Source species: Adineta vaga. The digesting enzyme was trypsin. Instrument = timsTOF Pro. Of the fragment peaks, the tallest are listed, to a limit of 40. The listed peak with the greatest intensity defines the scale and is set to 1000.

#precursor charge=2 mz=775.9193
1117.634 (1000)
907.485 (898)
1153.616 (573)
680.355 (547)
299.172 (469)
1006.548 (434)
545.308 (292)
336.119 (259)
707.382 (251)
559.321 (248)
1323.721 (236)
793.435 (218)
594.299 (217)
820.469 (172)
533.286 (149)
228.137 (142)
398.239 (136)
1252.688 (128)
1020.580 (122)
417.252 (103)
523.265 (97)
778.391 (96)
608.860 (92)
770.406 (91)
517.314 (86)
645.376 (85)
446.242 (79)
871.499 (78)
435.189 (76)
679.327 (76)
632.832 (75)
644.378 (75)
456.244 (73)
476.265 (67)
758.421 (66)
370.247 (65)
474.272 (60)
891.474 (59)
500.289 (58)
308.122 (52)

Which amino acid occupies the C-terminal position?
R (arginine).

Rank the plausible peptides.
VQAVFVNIFGGIMR - strong

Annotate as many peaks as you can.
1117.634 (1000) ?
907.485 (898) y8
1153.616 (573) y10
680.355 (547) y6
299.172 (469) b3
1006.548 (434) y9
545.308 (292) b5
336.119 (259) ?
707.382 (251) ?
559.321 (248) ?
1323.721 (236) y12
793.435 (218) y7
594.299 (217) ?
820.469 (172) ?
533.286 (149) y5
228.137 (142) b2
398.239 (136) b4
1252.688 (128) y11
1020.580 (122) ?
417.252 (103) internal-AVFV
523.265 (97) ?
778.391 (96) ?
608.860 (92) ?
770.406 (91) ?
517.314 (86) a5
645.376 (85) ?
446.242 (79) internal-QAVF
871.499 (78) b8
435.189 (76) ?
679.327 (76) ?
632.832 (75) ?
644.378 (75) b6
456.244 (73) ?
476.265 (67) y4
758.421 (66) b7
370.247 (65) a4
474.272 (60) internal-FVNI
891.474 (59) ?
500.289 (58) ?
308.122 (52) ?
Likely co-fragmented peptide: DGYVPLSLIASFNR (2+, m/z 776.41): b3 at 336.119 | b4 at 435.189 | y4 at 523.265 | y5 at 594.299 | y6 at 707.382 | y7 at 820.469 | y9 at 1020.580 | y10 at 1117.634